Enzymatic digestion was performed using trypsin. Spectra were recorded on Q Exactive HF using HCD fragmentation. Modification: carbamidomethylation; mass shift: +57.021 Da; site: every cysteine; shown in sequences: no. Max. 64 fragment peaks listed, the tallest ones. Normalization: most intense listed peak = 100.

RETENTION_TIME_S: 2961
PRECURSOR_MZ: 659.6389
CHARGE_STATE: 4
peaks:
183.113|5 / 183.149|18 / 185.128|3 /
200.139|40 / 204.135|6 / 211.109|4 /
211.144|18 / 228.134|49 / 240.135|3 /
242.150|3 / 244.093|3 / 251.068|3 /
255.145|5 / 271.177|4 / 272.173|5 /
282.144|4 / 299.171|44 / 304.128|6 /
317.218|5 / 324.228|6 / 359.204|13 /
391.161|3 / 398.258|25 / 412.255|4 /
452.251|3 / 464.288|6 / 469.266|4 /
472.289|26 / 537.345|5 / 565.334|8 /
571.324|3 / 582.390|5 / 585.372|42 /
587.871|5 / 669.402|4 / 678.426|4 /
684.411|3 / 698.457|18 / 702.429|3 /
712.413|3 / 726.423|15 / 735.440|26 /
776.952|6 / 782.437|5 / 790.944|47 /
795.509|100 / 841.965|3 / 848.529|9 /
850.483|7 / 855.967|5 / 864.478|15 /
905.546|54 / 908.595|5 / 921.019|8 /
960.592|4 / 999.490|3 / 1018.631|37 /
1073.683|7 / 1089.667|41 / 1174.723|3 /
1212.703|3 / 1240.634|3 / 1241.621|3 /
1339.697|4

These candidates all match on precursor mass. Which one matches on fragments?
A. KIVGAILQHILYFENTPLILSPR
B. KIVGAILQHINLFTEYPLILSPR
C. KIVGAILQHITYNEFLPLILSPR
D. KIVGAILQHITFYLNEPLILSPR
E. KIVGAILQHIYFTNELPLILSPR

(C)
In terms of matched b and y ions, the counts are 12 for A, 12 for B, 18 for C, 15 for D and 14 for E.

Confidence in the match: confident
Marked peaks: y2 (272.173) | y3 (359.204) | y4 (472.289) | y5 (585.372) | y6 (698.457) | y7 (795.509) | y7++ (398.258) | y8 (908.595) | b9 (960.592) | b10 (1073.683) | b10++ (537.345) | b11 (1174.723) | b11++ (587.871) | b12++ (669.402) | b13++ (726.423) | b14++ (790.944) | b15++ (864.478) | b16++ (921.019) | y2-NH3 (255.145) | y4-NH3++ (228.134) | b3-NH3 (324.228) | b14-NH3++ (782.437) | b15-NH3++ (855.967) | internal LP-CO (183.149) | internal AI (185.128) | internal LP (211.144) | internal LQ (242.150) | internal NE (244.093) | internal NEF (391.161)
Probable second peptide in the scan: NLALGLGLTFLGK (2+), giving y2 (204.135) | b3 (299.171) | y3 (317.218) | b4 (412.255) | y4 (464.288) | y5 (565.334) | y7 (735.440) | y8 (848.529) | y9 (905.546) | y10 (1018.631) | y11 (1089.667)